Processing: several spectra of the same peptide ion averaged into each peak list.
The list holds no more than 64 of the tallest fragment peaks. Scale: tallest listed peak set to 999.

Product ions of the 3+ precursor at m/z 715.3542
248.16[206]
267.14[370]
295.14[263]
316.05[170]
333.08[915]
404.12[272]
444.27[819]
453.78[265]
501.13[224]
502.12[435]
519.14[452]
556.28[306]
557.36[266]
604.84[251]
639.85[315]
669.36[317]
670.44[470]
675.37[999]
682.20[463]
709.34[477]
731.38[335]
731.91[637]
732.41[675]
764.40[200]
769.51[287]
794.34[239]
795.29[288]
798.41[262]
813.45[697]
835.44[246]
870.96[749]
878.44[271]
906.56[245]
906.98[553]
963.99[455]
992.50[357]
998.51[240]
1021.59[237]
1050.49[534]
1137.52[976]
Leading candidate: C[Carbamidomethyl]GDADYIAAWDHVLLPVTK
Chance of being right: 99%
Modifications: carbamidomethylation on C1
Elemental formula: C97H146N24O29S
Intensity explained: 66%
Residues whose order the peaks leave open: A9-W10, P16-V17, T18-K19
Labelled peaks:
248.16,y2
333.08,b3
404.12,b4
444.27,y4
453.78,y8^2+
501.13,b5-18
519.14,b5
557.36,y5
639.85,y11^2+
670.44,y6
675.37,y12^2+
682.20,b6
709.34,precursor-18^3+
731.91,y13^2+
732.41,y13^2+ iso1
769.51,y7
794.34,b14^2+
795.29,b7
813.45,y14^2+
870.96,y15^2+
906.56,y8
963.99,y17^2+
992.50,y18^2+
1021.59,y9

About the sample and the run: In terms of species, the sample is from Zea mays. The spectra were recorded with CID fragmentation.